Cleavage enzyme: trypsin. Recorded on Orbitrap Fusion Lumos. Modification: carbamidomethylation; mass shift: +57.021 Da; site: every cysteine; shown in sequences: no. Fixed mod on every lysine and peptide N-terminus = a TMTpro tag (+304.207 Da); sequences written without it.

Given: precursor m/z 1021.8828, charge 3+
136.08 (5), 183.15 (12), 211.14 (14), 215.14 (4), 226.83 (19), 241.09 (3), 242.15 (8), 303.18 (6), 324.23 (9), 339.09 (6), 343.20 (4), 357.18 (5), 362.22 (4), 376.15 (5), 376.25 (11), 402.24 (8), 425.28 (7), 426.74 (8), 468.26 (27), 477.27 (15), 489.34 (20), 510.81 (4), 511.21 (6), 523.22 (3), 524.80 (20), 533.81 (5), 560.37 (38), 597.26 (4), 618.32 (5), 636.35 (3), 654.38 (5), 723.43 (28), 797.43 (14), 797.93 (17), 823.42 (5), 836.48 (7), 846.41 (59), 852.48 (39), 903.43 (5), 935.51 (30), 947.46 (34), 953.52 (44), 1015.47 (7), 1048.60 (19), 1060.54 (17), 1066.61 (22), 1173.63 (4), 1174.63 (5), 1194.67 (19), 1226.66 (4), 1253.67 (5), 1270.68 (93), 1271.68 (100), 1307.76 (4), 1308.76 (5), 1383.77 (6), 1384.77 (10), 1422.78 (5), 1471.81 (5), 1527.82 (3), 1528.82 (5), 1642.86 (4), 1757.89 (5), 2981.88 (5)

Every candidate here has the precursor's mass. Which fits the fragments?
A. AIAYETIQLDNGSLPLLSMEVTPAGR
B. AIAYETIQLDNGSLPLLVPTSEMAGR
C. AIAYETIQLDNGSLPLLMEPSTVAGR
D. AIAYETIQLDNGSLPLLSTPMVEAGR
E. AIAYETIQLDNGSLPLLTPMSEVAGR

E, i.e. AIAYETIQLDNGSLPLLTPMSEVAGR.

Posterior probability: 99%
Ions assigned:
imm Y	136.08
int(LP-CO)	183.15
int(LP)	211.14
int(TI)	215.14
int(IQ)	242.15
y3	303.18
int(LPL)	324.23
int(TIQ)	343.20
int(QLD)	357.18
b1	376.25
y4	402.24
int(PLLT)	425.28
b2	489.34
b3	560.37
y6	618.32
b4	723.43
y8	846.41
b5	852.48
b6-H2O	935.51
y9	947.46
b6	953.52
b7-H2O	1048.60
y10	1060.54
b7	1066.61
y11	1173.63
y11 isotope	1174.63
b8	1194.67
y12	1270.68
y12 isotope	1271.68
b9	1307.76
b9 isotope	1308.76
y13	1383.77
y13 isotope	1384.77
b10	1422.78
y15	1527.82
y15 isotope	1528.82